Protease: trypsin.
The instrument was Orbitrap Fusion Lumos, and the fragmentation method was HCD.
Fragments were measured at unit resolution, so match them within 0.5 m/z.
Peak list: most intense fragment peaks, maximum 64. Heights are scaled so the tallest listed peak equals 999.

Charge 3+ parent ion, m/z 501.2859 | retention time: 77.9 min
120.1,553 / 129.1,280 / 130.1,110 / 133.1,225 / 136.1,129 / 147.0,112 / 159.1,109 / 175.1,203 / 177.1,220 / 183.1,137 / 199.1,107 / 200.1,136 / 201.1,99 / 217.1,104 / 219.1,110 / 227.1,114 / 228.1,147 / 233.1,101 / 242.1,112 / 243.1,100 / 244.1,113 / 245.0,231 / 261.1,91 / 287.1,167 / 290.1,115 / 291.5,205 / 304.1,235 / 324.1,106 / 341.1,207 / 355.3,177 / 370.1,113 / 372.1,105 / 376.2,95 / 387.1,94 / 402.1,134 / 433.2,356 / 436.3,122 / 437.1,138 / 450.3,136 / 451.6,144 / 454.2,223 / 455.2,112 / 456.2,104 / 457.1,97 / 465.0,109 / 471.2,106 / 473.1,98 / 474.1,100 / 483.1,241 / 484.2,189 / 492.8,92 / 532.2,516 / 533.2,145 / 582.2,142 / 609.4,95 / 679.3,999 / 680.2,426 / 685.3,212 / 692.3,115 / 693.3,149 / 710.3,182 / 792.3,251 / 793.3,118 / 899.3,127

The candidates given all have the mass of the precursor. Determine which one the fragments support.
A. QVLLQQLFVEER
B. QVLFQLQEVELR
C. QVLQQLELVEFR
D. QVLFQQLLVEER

Final answer: A, QVLLQQLFVEER.

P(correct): 0.99
Annotation:
  679.3 y5
  120.1 Imm-F
  532.2 y4
  680.2 y5 isotope
  433.2 y3
  792.3 y6
  304.1 y2
  454.2 b4
  341.1 b3
  175.1 y1
  710.3 b6
  287.1 y2-NH3
  228.1 b2
  533.2 y4 isotope
  582.2 b5
  200.1 a2
  436.3 b4-H2O
  793.3 y6 isotope
  692.3 b6-H2O
  324.1 b3-NH3